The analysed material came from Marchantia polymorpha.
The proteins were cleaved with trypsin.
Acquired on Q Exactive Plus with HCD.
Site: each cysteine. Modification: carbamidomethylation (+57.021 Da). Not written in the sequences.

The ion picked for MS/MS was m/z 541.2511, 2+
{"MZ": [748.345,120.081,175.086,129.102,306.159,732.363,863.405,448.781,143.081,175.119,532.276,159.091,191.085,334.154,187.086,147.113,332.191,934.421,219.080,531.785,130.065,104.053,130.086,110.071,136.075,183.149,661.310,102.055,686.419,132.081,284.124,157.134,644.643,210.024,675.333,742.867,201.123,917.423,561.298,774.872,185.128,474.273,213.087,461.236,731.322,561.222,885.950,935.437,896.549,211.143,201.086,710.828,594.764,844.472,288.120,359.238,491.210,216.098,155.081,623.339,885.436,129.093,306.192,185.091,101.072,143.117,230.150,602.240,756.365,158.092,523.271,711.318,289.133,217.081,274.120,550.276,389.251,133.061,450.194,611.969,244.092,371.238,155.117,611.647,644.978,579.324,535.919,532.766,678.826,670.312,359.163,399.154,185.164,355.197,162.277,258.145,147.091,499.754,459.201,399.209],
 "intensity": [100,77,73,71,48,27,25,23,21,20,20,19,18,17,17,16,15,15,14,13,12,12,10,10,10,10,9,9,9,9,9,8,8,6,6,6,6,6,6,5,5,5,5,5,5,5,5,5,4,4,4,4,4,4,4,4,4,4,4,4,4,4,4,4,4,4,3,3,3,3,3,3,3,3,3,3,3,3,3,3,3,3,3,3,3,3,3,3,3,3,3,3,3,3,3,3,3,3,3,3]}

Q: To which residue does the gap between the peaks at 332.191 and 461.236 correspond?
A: Here the gap is 129.045, a match for glutamate (E) with its residue mass of 129.043.

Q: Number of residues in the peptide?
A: Its length is 9 residues.

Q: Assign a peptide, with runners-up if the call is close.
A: FWSEAEGQK
Conf.: 99%

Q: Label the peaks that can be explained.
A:
imm. Q	101.072
imm. E	102.055
imm. F	120.081
y1-H2O	129.102
y1-NH3	130.086
y1	147.113
imm. W	159.091
y2-NH3	258.145
internal-SEA	288.120
a2	306.159
y3	332.191
b2	334.154
y8-NH3²⁺	459.201
y4	461.236
y5	532.276
y6	661.310
y7-NH3	731.322
y7	748.345
y8	934.421

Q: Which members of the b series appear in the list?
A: b2.

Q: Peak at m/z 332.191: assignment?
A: m/z 332.191 represents y3, namely the last 3 residues (GQK), charge 1+.

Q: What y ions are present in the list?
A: y1, y3, y4, y5, y6, y7 and y8.